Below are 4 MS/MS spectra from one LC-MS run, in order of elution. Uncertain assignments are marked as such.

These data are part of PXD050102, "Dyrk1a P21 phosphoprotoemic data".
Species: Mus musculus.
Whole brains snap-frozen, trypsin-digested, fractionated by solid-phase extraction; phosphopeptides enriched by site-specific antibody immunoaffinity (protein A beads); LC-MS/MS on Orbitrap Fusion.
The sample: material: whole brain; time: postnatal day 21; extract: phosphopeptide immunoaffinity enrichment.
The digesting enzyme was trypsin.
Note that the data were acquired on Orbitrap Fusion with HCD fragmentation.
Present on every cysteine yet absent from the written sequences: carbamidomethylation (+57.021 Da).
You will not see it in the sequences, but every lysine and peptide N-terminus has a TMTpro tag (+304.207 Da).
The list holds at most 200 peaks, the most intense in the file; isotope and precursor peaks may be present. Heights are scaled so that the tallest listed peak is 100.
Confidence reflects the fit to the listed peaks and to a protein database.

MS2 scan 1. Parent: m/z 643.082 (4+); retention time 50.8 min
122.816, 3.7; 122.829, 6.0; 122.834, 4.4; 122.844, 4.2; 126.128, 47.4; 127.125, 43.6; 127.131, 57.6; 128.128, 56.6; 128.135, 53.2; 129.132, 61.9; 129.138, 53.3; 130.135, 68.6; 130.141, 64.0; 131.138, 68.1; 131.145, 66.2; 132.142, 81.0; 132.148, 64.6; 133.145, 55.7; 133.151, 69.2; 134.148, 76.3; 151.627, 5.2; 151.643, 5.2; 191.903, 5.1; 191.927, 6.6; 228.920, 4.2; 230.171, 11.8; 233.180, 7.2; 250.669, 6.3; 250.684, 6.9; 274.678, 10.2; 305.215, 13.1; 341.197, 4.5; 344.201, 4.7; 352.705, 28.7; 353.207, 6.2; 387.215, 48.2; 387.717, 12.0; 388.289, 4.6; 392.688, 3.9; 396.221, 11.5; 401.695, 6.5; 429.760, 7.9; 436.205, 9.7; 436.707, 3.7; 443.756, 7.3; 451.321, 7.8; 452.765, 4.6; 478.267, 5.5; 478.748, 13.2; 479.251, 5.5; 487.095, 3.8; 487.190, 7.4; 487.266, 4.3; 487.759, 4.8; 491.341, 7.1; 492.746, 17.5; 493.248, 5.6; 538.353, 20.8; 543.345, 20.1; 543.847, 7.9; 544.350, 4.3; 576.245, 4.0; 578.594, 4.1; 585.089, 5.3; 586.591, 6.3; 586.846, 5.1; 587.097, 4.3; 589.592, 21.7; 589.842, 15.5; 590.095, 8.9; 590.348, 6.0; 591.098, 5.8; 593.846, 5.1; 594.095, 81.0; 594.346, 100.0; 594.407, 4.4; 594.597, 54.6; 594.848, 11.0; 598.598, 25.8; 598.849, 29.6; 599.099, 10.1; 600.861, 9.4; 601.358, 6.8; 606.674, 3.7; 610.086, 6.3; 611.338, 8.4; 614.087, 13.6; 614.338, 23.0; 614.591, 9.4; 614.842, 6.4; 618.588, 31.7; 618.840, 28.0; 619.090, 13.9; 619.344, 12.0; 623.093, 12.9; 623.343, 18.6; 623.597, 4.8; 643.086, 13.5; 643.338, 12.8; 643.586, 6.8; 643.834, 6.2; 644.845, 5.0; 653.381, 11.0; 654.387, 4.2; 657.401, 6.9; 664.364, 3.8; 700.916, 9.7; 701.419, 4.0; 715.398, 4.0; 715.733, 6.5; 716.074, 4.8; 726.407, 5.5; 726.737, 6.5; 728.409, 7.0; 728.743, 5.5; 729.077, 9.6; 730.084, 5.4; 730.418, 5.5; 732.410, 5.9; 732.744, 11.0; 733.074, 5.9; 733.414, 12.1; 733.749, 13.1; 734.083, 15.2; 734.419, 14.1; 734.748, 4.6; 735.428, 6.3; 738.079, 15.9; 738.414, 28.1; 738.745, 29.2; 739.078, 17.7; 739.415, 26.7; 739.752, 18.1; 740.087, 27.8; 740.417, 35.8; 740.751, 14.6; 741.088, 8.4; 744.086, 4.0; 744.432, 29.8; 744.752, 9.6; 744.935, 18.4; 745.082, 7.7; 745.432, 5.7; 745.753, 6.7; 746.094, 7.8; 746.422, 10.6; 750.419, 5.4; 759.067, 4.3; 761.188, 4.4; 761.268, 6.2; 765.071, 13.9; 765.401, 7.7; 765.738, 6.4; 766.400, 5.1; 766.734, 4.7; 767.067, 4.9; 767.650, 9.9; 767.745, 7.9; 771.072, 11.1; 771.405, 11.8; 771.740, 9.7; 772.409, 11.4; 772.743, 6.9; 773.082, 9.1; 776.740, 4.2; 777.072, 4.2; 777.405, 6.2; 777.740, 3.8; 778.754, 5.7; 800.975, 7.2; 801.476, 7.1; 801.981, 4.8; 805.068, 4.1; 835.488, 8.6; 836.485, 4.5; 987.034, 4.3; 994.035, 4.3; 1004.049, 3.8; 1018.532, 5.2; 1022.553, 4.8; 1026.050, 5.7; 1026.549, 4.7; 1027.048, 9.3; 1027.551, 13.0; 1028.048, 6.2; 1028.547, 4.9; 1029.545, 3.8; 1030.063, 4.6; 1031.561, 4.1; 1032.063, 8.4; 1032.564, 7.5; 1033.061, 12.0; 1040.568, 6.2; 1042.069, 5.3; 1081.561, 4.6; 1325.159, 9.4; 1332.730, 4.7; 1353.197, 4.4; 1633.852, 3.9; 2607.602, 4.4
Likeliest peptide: SRSS(+79.97)S(+79.97)ISSIDKDSK - leaning or SRS(+79.97)SS(+79.97)ISSIDKDSK - doubtful
Protein's organism: Mus musculus
Annotated peaks for the leading candidate: 132.142 tag reporter, 134.148 tag reporter, 133.151 tag reporter, 130.135 tag reporter, 131.138 tag reporter, 131.145 tag reporter, 132.148 tag reporter, 130.141 tag reporter, 129.132 tag reporter, 127.131 tag reporter, 128.128 tag reporter, 133.145 tag reporter, 129.138 tag reporter, 128.135 tag reporter, 126.128 tag reporter, 127.125 tag reporter, 618.588 prec-98^4+, 744.432 y8^2+, 352.705 b4-98^2+, 618.840 prec-98^4+ 13C, 538.353 y2, 543.345 y4^2+, 744.935 y8^2+ 13C, 492.746 b6-98^2+, 619.090 prec-98^4+ 13C2, 643.086 prec^4+, 305.215 cleaved tag, 643.338 prec^4+ 13C, 619.344 prec-98^4+ 13C3, 653.381 y3, 274.678 b2^2+, 700.916 y7^2+, 436.205 b5-98^2+, 600.861 y5^2+, 835.488 y10-98^2+, 543.847 y4^2+ 13C, 451.321 y1, 800.975 y9^2+, 801.476 y9^2+ 13C, 657.401 y6^2+, 643.586 prec^4+ 13C2, 601.358 y5^2+ 13C, 401.695 b4^2+, 353.207 b4-98^2+ 13C, 643.834 prec^4+ 13C3, 745.432 y8^2+ 13C2, 493.248 b6-98^2+ 13C, 801.981 y9^2+ 13C2, 544.350 y4^2+ 13C2, 654.387 y3 13C, 701.419 y7^2+ 13C, 576.245 b7-18^2+, 392.688 b4-18^2+, 436.707 b5-98^2+ 13C

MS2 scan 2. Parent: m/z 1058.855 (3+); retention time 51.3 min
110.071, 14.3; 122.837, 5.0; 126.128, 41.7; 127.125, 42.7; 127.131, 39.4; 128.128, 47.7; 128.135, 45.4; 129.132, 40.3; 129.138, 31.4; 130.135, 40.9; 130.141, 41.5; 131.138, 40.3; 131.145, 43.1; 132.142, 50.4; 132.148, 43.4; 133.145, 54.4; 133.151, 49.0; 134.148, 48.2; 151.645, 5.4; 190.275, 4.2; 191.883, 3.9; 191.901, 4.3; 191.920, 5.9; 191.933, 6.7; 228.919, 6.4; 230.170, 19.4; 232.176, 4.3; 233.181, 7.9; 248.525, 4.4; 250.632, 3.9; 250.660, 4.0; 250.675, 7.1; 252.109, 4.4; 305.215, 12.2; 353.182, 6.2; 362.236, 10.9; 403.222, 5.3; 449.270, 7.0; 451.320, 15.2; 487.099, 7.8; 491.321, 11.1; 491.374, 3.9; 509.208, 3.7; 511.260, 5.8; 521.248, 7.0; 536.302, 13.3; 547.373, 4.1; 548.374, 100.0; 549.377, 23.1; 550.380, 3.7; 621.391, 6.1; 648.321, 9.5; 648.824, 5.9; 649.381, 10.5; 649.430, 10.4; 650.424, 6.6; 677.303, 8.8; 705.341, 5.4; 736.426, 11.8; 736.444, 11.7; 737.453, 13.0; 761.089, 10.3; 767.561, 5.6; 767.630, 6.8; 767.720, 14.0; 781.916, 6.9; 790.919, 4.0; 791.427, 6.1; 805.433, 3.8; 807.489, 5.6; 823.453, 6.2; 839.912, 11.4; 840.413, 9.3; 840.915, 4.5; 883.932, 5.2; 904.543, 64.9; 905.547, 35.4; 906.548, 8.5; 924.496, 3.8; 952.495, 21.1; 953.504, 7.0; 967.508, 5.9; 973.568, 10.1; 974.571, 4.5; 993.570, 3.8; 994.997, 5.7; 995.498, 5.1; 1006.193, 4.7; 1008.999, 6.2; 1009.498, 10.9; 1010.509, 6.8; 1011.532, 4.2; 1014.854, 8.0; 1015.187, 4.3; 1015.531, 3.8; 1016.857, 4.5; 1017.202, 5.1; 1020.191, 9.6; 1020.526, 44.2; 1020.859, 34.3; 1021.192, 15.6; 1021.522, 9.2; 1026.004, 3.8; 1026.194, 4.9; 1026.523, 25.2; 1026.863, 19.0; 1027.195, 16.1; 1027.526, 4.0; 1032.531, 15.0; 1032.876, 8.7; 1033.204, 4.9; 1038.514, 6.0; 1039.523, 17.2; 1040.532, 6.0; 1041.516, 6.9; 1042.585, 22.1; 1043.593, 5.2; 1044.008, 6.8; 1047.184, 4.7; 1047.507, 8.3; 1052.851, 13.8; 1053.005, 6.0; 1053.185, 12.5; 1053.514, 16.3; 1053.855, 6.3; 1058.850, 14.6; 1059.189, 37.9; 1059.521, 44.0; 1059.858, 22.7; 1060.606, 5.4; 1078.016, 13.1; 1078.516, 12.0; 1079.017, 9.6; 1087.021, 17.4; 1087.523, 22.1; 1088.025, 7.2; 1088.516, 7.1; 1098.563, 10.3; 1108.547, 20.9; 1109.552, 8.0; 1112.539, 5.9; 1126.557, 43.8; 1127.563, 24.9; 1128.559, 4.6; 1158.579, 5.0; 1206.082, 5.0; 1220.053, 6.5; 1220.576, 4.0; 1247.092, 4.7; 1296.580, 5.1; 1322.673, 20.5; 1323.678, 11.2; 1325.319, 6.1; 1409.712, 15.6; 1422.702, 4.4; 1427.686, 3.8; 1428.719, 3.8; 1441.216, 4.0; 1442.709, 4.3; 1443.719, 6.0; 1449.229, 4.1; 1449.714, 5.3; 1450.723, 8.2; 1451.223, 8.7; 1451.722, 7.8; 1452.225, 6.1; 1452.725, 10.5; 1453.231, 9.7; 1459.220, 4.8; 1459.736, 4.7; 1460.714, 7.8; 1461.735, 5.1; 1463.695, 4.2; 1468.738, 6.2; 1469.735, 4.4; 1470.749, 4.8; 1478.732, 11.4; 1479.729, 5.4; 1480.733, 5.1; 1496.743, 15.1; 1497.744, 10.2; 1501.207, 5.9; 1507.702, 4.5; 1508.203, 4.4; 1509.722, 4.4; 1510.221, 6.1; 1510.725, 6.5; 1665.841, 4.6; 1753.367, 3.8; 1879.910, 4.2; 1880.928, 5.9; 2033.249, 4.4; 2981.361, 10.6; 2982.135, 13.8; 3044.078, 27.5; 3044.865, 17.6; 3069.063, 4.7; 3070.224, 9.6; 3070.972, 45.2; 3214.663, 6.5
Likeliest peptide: GSSLSSESSPVSSPATNHSS(+79.97)PASTPK - fairly confident
Monoisotopic mass: 3173.5375 Da
Backbone bonds with an ion: 21 of 25
Protein's organism: Mus musculus
Order not fixed by the main ion series: P10-V11, P14-T16, S19-S20
Annotated peaks: 548.374 y2, 904.543 y6, 133.145 tag reporter, 132.142 tag reporter, 133.151 tag reporter, 134.148 tag reporter, 128.128 tag reporter, 128.135 tag reporter, 1059.521 prec^3+ 13C2, 1126.557 b9, 132.148 tag reporter, 131.145 tag reporter, 127.125 tag reporter, 126.128 tag reporter, 130.141 tag reporter, 130.135 tag reporter, 131.138 tag reporter, 129.132 tag reporter, 127.131 tag reporter, 1059.189 prec^3+ 13C, 905.547 y6 13C, 129.138 tag reporter, 1127.563 b9 13C, 549.377 y2 13C, 1059.858 prec^3+ 13C3, 1087.523 b20-98^2+ 13C, 952.495 b7, 1108.547 b9-18, 1322.673 b11, 1087.021 b20-98^2+, 1039.523 b8, 1053.514 prec-18^3+ 13C2, 1409.712 b12, 451.320 y1, 1496.743 b13, 1058.850 prec^3+, 110.071 imm H, 1052.851 prec-18^3+, 536.302 b3, 1053.185 prec-18^3+ 13C, 305.215 cleaved tag, 736.426 b5, 736.444 y4, 1478.732 b13-18, 839.912 y13^2+, 1323.678 b11 13C, 362.236 b1, 1009.498 b18^2+ 13C, 649.381 b4, 649.430 y3, 1098.563 a9, 1497.744 b13 13C, 973.568 y7-98, 648.321 y9^2+, 840.413 y13^2+ 13C, 906.548 y6 13C2, 1109.552 b9-18 13C, 1088.025 b20-98^2+ 13C2, 449.270 b2, 953.504 b7 13C, 521.248 internal PATNH, 1044.008 b19-17^2+, 1220.053 b22^2+, 1053.855 prec-18^3+ 13C3, 1008.999 b18^2+, 1468.738 a13, 823.453 b6, 791.427 y13-98^2+ 13C, 621.391 a4, 1040.532 b8 13C, 1880.928 b17 13C, 648.824 y9^2+ 13C, 807.489 y5, 705.341 y10^2+, 1060.606 y8-98, 1479.729 b13-18 13C, 1480.733 b13-18 13C2, 1158.579 y8, 1026.194 prec-98^3+, 1470.749 a13 13C2, 1128.559 b9 13C2, 840.915 y13^2+ 13C2, 974.571 y7-98 13C, 1469.735 a13 13C, 252.109 internal NH, 1879.910 b17, 1011.532 a8, 790.919 y13-98^2+, 924.496 a7, 805.433 b6-18, 550.380 y2 13C2

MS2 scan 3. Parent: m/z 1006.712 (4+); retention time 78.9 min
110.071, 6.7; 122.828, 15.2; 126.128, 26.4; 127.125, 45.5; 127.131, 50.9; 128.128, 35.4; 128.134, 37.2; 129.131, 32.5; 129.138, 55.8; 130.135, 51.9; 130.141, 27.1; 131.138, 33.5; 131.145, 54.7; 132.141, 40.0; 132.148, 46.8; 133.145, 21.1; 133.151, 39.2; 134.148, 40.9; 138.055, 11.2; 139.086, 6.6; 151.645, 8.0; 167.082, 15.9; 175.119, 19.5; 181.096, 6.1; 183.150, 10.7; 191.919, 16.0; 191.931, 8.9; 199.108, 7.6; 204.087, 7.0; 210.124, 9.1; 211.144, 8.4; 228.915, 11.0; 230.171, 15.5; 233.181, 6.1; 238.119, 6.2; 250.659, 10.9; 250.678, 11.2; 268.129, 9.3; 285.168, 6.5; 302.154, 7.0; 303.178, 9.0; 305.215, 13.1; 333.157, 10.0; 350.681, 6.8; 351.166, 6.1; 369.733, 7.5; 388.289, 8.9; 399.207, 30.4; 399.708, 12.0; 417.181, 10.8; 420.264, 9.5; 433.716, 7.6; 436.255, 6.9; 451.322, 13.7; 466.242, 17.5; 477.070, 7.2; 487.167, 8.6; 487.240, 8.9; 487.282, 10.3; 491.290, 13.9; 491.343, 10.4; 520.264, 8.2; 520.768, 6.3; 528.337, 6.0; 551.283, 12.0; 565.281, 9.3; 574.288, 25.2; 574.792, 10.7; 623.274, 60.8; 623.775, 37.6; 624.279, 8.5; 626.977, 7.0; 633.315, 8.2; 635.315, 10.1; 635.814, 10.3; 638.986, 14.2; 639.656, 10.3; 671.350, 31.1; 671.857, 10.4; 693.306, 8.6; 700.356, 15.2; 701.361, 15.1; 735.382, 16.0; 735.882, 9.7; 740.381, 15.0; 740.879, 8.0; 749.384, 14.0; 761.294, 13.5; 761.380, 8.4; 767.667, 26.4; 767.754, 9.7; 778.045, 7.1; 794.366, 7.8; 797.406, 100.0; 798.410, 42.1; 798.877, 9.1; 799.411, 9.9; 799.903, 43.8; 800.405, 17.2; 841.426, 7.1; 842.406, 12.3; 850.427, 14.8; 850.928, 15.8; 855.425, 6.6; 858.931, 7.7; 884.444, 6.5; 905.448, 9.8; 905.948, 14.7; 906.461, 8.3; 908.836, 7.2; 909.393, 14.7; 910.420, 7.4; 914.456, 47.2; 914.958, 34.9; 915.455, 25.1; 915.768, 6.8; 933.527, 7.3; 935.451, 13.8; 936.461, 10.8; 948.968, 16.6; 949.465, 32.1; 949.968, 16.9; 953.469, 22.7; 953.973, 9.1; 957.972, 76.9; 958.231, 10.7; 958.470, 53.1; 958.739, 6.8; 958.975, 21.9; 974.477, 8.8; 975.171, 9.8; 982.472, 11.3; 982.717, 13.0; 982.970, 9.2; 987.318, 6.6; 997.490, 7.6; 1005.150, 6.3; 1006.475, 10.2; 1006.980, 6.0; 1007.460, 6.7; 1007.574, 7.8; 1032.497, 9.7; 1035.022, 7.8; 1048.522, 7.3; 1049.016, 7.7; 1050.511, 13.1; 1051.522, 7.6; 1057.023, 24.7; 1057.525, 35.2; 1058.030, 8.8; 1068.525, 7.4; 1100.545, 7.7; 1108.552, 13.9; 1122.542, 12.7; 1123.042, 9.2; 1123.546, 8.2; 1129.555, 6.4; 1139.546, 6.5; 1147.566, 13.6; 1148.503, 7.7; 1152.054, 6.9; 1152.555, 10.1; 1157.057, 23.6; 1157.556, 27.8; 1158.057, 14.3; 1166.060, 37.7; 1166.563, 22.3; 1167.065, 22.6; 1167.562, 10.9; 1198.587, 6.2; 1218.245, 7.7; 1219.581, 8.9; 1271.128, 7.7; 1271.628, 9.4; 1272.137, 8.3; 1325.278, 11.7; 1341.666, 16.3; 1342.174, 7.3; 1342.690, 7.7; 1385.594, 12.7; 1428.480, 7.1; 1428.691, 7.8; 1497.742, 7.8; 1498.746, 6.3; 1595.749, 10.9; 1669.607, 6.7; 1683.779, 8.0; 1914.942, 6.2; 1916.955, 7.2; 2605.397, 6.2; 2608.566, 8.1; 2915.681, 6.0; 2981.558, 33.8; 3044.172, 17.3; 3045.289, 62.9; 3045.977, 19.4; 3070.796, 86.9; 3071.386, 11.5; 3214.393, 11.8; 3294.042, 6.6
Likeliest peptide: MDNEDKQETQSPTMSPLAS(+79.97)PPSS(+79.97)PPHYQR - leaning or MDNEDKQETQSPTMSPLAS(+79.97)PPS(+79.97)SPPHYQR - doubtful
Protein's organism: Mus musculus
Annotated peaks for the leading candidate: 797.406 y6, 957.972 b11^2+, 623.274 y10^2+, 129.138 tag reporter, 131.145 tag reporter, 958.470 b11^2+ 13C, 130.135 tag reporter, 127.131 tag reporter, 914.456 b10^2+, 132.148 tag reporter, 127.125 tag reporter, 799.903 b8^2+, 798.410 y6 13C, 134.148 tag reporter, 132.141 tag reporter, 133.151 tag reporter, 1166.060 b15^2+, 623.775 y10^2+ 13C, 128.134 tag reporter, 128.128 tag reporter, 1057.525 b13^2+ 13C, 914.958 b10^2+ 13C, 131.138 tag reporter, 129.131 tag reporter, 949.465 b11-17^2+, 671.350 b6^2+, 399.207 y6^2+, 1157.556 b15-18^2+ 13C, 130.141 tag reporter, 126.128 tag reporter, 574.288 y10-98^2+, 915.455 b10^2+ 13C2, 1057.023 b13^2+, 1157.057 b15-18^2+, 1167.065 b15^2+ 13C2, 1166.563 b15^2+ 13C, 958.975 b11^2+ 13C2, 133.145 tag reporter, 175.119 y1, 466.242 y3, 800.405 b8^2+ 13C, 949.968 b11-17^2+ 13C, 948.968 b11-18^2+, 735.382 b7^2+, 850.928 b9^2+ 13C, 700.356 y5, 850.427 b9^2+, 909.393 b5, 905.948 b10-17^2+, 1158.057 b15-18^2+ 13C2, 1147.566 y10-98, 305.215 cleaved tag, 1050.511 y9-98, 1122.542 b14^2+, 1385.594 y12-98, 399.708 y6^2+ 13C, 551.283 b2, 1595.749 y14-98, 1167.562 b15^2+ 13C3, 417.181 internal SPTM, 574.792 y10-98^2+ 13C, 183.150 internal PL-28, 671.857 b6^2+ 13C, 799.411 y6 13C2, 905.448 b10-18^2+, 735.882 b7^2+ 13C, 1271.628 b17^2+ 13C, 1123.042 b14^2+ 13C, 303.178 y2, 1058.030 b13^2+ 13C2, 693.306 y12-98^2+, 624.279 y10^2+ 13C2, 211.144 internal PL, 1272.137 b17^2+ 13C2, 1123.546 b14^2+ 13C2, 794.366 b4, 1271.128 b17^2+, 433.716 y7-98^2+, 997.490 b12-18^2+, 1051.522 y9-98 13C, 199.108 internal PT, 841.426 b9-18^2+, 302.154 y4^2+, 436.255 b1, 350.681 y5^2+, 110.071 imm H, 285.168 y2-18, 1914.942 b11, 181.096 internal PT-18

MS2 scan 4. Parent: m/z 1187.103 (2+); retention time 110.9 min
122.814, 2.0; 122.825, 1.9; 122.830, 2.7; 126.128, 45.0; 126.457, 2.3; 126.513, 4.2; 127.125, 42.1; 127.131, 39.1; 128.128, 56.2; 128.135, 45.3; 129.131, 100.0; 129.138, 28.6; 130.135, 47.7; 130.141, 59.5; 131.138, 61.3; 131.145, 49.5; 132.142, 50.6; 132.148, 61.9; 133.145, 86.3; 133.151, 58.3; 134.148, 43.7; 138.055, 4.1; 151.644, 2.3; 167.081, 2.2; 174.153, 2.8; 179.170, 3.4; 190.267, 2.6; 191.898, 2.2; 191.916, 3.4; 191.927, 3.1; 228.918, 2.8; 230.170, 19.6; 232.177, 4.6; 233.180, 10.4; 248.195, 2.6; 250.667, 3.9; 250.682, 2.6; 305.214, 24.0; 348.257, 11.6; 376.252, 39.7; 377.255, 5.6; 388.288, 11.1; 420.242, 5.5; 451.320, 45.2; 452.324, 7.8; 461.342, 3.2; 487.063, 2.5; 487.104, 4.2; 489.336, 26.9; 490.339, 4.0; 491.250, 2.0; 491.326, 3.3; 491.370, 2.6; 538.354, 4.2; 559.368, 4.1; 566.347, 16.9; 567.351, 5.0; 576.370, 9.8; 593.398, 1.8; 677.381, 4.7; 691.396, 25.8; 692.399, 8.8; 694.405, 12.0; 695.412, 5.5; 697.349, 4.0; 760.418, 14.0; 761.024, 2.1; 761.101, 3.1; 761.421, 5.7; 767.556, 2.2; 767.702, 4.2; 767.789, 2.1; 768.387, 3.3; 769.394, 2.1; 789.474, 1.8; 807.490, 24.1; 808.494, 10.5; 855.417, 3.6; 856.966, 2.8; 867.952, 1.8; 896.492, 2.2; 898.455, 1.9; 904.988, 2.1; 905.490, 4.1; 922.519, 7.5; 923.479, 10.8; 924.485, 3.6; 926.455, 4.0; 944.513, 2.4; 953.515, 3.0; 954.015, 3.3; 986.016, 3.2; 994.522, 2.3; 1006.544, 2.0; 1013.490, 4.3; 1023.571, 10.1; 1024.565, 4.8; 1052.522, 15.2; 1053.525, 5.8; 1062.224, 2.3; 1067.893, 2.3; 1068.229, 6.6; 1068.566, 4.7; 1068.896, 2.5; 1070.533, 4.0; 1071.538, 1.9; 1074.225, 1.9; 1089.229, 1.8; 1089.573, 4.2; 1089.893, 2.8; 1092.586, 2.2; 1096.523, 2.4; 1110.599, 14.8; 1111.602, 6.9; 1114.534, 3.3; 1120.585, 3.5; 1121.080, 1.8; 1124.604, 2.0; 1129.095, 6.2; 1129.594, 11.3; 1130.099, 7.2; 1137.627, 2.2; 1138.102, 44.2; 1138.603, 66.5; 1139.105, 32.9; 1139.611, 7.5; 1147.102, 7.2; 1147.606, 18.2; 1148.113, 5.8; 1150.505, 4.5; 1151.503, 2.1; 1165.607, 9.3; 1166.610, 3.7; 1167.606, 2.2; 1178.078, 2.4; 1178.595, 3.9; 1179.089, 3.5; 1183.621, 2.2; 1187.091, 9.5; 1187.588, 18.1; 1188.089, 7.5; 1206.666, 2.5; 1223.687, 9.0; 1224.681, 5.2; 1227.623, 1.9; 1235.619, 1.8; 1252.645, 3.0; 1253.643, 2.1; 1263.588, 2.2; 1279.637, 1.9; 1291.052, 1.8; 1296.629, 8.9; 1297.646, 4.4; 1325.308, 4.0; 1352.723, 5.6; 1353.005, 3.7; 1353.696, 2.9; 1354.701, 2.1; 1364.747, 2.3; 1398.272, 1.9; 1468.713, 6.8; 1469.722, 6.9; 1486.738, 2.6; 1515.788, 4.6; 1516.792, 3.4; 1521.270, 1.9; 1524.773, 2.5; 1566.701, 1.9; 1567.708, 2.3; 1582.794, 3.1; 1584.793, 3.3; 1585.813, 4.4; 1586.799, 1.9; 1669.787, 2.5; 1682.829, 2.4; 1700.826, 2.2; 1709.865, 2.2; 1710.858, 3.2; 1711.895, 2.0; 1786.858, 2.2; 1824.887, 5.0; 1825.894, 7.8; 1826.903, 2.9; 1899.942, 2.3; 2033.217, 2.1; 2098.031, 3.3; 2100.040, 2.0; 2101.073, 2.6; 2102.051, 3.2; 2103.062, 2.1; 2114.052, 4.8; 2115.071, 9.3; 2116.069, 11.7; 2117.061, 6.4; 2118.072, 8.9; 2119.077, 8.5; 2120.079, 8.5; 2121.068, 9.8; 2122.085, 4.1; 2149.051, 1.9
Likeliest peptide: ALSDS(+79.97)YELSTDLQDK - fairly confident
Monoisotopic mass: 2372.1645 Da
Backbone bonds with an ion: 14 of 14
Protein's organism: Mus musculus
Order not fixed by the main ion series: none
Annotated peaks: 129.131 tag reporter, 133.145 tag reporter, 1138.603 prec-98^2+ 13C, 132.148 tag reporter, 131.138 tag reporter, 130.141 tag reporter, 133.151 tag reporter, 128.128 tag reporter, 132.142 tag reporter, 131.145 tag reporter, 130.135 tag reporter, 128.135 tag reporter, 451.320 y1, 126.128 tag reporter, 1138.102 prec-98^2+, 134.148 tag reporter, 127.125 tag reporter, 376.252 b1, 127.131 tag reporter, 1139.105 prec-98^2+ 13C2, 129.138 tag reporter, 489.336 b2, 691.396 b4, 807.490 y4, 305.214 cleaved tag, 1187.588 prec^2+ 13C, 566.347 y2, 1052.522 b7-98, 1110.599 y7, 760.418 b5-98, 694.405 y3, 348.257 a1, 923.479 b6-98, 808.494 y4 13C, 1023.571 y6, 576.370 b3, 1187.091 prec^2+, 1165.607 b8-98, 1223.687 y8, 692.399 b4 13C, 452.324 y1 13C, 1825.894 b14-98 13C, 1188.089 prec^2+ 13C2, 1139.611 prec-98^2+ 13C3, 922.519 y5, 1111.602 y7 13C, 1469.722 b11-98 13C, 1468.713 b11-98, 1053.525 b7-98 13C, 761.421 b5-98 13C, 377.255 b1 13C, 1352.723 y9, 695.412 y3 13C, 1224.681 y8 13C, 1824.887 b14-98, 567.351 y2 13C, 677.381 y3-17, 1515.788 y10, 1150.505 b7, 905.490 y5-17, 490.339 b2 13C, 1166.610 b8-98 13C, 924.485 b6-98 13C, 1516.792 y10 13C, 1710.858 b13-98 13C, 461.342 a2, 1252.645 b9-98, 1826.903 b14-98 13C2, 1353.696 b10-98, 1206.666 y8-17, 1178.078 prec-18^2+, 1899.942 y14-98, 1567.708 b11 13C, 1786.858 y13-98, 1709.865 b13-98, 1092.586 y7-18, 1263.588 b8, 1167.606 b8-98 13C2, 1354.701 b10-98 13C, 1151.503 b7 13C, 1253.643 b9-98 13C, 1006.544 y6-17, 1566.701 b11, 789.474 y4-18